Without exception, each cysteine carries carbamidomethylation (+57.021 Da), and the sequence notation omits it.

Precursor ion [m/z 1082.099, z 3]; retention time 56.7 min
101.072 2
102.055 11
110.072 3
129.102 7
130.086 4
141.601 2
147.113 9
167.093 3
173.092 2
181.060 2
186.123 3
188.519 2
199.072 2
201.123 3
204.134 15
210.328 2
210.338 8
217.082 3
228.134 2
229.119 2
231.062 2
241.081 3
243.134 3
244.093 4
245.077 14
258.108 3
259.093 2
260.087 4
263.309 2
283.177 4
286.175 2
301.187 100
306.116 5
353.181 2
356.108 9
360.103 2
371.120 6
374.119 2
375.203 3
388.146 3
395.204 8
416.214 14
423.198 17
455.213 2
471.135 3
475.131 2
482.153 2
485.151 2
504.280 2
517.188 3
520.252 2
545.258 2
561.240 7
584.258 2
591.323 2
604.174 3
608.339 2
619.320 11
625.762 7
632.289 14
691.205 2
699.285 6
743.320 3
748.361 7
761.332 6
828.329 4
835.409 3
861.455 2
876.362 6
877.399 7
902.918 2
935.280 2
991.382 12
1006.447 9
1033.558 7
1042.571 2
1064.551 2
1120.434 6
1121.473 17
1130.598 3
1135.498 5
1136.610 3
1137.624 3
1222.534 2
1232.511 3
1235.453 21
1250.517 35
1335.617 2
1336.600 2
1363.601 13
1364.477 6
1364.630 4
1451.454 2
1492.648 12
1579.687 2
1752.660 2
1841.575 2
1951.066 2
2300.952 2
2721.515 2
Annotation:
147.11: y1 +K
204.13: y2 +G
301.19: y3 +P
416.21: y4 +D
545.26: y5 +E
632.29: y6 +S
761.33: y7 +E
876.36: y8 +D
991.38: y9 +D
1120.43: y10 +E
1235.45: y11 +D
229.12: b2 +DL
423.20: b4 +GH
520.25: b5 +P
619.32: b6 +V
748.36: b7 +E
877.40: b8 +E
1006.45: b9 +E
1121.47: b10 +D
561.24: b10++
1250.52: b11 +E
625.76: b11++
1363.60: b12 +L
1492.65: b13 +E
1579.69: b14 +S
129.10: y1-H2O
130.09: y1-NH3
186.12: y2-H2O
283.18: y3-H2O
743.32: y7-H2O
1232.51: b11-H2O
201.12: a2
395.20: a4
591.32: a6
199.07: ES-H2O internal
217.08: ES internal
231.06: DD internal
241.08: EE-H2O internal
243.13: EL internal
244.09: DQ internal
245.08: ED internal
258.11: QE internal
259.09: EE internal
260.09: SGD internal
356.11: EED-H2O internal
360.10: DED internal
374.12: EED internal
388.15: SGDQ internal
455.21: PVEE internal
475.13: DEDD internal
584.26: PVEEE internal
699.29: PVEEED internal
101.07: Q immonium
102.06: E immonium
110.07: H immonium
Assignment: DLGHPVEEEDELESGDQEDEDDESEDPGK via the M+1 peak
Probability: 90%
Alternative assignments: none
PTMs: none
Theoretical neutral mass: 3242.2655 Da
Bond coverage: 23 of 28
From protein: General vesicular transport factor p115 (USO1, O60763)
Residues: 929-957
Neutral mass: 3243.275 Da (M+1 peak)

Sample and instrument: Sample source (organism): Homo sapiens. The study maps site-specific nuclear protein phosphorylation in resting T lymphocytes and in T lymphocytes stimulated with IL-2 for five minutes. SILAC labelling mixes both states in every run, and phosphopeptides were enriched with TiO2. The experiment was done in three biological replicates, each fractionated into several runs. Sample conditions: material: T lymphocyte nuclei; extract: TiO2 phosphopeptide enrichment; silac mix: resting vs IL-2 stimulated 5 min. The sample was digested using trypsin. The fragments were produced by HCD.